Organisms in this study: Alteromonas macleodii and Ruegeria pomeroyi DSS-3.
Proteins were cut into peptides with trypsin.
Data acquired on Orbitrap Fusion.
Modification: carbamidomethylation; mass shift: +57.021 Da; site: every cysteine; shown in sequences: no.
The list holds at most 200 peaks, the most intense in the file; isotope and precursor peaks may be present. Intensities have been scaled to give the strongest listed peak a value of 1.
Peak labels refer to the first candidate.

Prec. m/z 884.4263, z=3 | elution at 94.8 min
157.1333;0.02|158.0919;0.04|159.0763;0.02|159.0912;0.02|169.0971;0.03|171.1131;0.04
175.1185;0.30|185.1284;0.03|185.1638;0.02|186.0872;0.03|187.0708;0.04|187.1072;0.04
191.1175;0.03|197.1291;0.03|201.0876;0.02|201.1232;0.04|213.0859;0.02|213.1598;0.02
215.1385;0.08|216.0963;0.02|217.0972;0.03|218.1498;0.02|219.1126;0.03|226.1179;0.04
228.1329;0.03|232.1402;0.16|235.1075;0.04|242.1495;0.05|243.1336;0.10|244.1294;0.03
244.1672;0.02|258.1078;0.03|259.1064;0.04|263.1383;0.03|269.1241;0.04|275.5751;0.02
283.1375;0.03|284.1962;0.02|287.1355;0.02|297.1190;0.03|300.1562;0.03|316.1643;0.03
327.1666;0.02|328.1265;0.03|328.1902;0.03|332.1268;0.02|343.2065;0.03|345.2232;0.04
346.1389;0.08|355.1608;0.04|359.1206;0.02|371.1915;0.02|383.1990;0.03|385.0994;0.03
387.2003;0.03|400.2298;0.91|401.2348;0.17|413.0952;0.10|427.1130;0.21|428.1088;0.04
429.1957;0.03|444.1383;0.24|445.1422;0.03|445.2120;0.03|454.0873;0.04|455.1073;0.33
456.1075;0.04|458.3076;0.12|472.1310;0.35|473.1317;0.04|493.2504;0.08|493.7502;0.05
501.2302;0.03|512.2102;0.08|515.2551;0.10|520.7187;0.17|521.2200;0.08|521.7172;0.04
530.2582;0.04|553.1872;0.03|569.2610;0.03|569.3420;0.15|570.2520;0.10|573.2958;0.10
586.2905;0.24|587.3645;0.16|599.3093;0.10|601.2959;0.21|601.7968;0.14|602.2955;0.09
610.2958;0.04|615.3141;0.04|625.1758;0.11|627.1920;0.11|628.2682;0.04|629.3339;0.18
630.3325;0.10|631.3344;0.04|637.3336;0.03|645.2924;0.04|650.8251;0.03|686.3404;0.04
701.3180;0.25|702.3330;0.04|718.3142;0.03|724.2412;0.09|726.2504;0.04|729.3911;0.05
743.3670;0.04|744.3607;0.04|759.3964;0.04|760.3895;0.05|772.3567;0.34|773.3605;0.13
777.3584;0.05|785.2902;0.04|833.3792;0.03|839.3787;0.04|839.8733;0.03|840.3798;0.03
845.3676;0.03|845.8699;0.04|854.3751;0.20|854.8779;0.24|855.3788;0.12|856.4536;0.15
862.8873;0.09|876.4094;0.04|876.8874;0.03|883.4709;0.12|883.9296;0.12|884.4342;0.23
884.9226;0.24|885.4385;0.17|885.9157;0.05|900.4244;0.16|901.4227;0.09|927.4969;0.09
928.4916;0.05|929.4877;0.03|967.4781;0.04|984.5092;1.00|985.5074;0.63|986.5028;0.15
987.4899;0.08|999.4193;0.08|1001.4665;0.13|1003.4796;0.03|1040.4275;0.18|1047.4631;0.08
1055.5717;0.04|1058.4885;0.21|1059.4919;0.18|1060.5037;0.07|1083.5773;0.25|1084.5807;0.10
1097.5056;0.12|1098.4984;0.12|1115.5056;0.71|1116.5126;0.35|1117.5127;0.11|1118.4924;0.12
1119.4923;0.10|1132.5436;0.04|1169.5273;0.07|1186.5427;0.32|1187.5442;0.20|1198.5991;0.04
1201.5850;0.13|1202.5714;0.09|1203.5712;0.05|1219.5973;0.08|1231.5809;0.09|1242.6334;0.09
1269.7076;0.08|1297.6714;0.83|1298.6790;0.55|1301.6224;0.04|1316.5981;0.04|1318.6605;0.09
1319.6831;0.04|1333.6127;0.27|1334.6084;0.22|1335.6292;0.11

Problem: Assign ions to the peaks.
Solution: 400.2298: y4 | 1115.5056: y12 | 1116.5126: y12 iso1 | 772.3567: y8 | 1186.5427: y13 | 175.1185: y1 | 1333.6127: y14 | 701.3180: y7 | 586.2905: y6 | 1334.6084: y14 iso1 | 601.2959: b12-H2O^2 | 1058.4885: y11 | 1187.5442: y13 iso1 | 1059.4919: y11 iso1 | 401.2348: y4 iso1 | 900.4244: y9 | 856.4536: b9 | 601.7968: b12-H2O^2 iso1 | 773.3605: y8 iso1 | 1001.4665: y10 | 1201.5850: b12-H2O | 1097.5056: y12-H2O | 1117.5127: y12 iso2 | 515.2551: y5 | 243.1336: int. LE | 599.3093: b6 | 1202.5714: b12-NH3 | 602.2955: b12-H2O^2 iso2 | 901.4227: y9 iso1 | 1318.6605: b13 | 1219.5973: b12 | 215.1385: int. LE-CO | 493.2504: b10^2 | 1060.5037: y11 iso2 | 1169.5273: y13-NH3 | 493.7502: b10^2 iso1 | 242.1495: b3 | 1203.5712: b12-NH3 iso1 | 1301.6224: b13-NH3 | 686.3404: b7 | 187.0708: int. AD | 610.2958: b12^2 | 226.1179: int. GPA | 187.1072: int. SV | 743.3670: b8 | 158.0919: y1-NH3 | 1316.5981: y14-NH3 | 269.1241: int. GTQ-H2O | 235.1075: int. FS | 1132.5436: b11 | 171.1131: int. AV | 967.4781: b10-H2O | 343.2065: y3 | 650.8251: b13-H2O^2 | 383.1990: y4-NH3 | 569.2610: y6-NH3 | 300.1562: b6^2 | 191.1175: int. FA-CO | 219.1126: int. FA | 501.2302: y10^2 | 169.0971: int. PA | 186.0872: int. AGG | 258.1078: int. ADA | 244.1294: int. DK | 217.0972: int. FS-H2O | 387.2003: int. KNSG | 359.1206: int. DADG | 287.1355: int. GTQ | 216.0963: int. GGT | 159.0763: int. GT

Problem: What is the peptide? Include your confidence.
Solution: AAVDKNSGLEFSVFAGGTQADADGPAR, confident

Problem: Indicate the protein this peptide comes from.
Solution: TRAP dicarboxylate transporter, DctP subunit (SPO3693, Q5LM71, Ruegeria pomeroyi), residues 277 to 303.

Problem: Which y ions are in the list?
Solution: y1, y3, y4, y5, y6, y7, y8, y9, y10, y11, y12, y13 and y14.

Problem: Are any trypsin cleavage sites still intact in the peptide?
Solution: 1, namely after K5.

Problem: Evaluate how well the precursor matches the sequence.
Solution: From the calculated m/z, 884.4281, an error of -2.0 ppm follows.